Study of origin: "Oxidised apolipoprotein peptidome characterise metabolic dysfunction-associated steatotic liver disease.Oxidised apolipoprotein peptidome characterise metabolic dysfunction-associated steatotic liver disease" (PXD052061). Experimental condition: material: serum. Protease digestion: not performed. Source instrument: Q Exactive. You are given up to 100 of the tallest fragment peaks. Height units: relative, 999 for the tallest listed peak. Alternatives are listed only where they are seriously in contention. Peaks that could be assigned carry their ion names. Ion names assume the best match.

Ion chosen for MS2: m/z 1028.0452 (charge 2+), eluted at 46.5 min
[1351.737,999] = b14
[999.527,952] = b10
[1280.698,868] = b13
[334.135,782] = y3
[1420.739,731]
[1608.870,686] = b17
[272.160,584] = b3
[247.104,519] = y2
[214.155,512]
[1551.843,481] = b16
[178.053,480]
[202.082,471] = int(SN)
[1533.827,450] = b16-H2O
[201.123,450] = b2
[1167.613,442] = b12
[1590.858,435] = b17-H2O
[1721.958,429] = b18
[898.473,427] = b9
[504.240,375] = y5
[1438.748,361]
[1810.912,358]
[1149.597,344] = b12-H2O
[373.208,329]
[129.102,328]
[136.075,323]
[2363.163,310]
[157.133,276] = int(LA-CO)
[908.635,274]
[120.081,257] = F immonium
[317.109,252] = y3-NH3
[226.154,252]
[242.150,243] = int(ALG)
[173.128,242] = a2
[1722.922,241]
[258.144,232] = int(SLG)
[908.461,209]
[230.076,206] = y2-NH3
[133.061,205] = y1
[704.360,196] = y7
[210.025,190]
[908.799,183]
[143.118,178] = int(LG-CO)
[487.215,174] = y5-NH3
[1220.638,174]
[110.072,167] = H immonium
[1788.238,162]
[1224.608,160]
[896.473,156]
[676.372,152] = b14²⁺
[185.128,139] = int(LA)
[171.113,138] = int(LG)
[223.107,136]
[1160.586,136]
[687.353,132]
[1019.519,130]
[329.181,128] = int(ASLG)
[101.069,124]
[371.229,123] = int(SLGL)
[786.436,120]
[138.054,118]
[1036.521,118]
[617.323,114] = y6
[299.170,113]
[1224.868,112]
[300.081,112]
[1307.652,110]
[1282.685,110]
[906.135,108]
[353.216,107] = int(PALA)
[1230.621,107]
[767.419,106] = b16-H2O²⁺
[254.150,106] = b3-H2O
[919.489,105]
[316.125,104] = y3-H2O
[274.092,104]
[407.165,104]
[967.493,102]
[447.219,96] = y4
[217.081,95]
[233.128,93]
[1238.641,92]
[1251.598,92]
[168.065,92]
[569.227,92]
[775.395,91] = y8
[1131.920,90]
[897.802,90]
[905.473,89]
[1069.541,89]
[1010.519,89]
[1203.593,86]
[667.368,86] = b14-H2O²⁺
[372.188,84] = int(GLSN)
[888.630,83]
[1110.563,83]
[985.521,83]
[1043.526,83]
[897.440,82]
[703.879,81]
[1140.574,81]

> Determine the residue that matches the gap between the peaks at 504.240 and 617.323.
Difference 113.083, in line with leucine or isoleucine (L/I) (residue mass 113.084).

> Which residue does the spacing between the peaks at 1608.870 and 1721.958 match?
The gap amounts to 113.088; the matching residue is leucine or isoleucine (L/I) at residue mass 113.084.

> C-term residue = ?
N (asparagine).

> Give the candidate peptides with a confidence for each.
SLALGTFAHTPALASLGLSNN
How sure: very high, 99%

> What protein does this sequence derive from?
Insulin-like growth factor-binding protein complex acid labile subunit (IGFALS, P35858), residues 136 to 156.

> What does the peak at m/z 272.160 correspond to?
m/z 272.160 represents b3, namely the first 3 residues (SLA), charge 1+.

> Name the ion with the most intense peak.
The m/z 1351.737 peak is b14, meaning the first 14 residues (SLALGTFAHTPALA), charge 1+.

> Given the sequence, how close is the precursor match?
Referenced to the computed m/z of 1028.0471, the error is -1.9 ppm.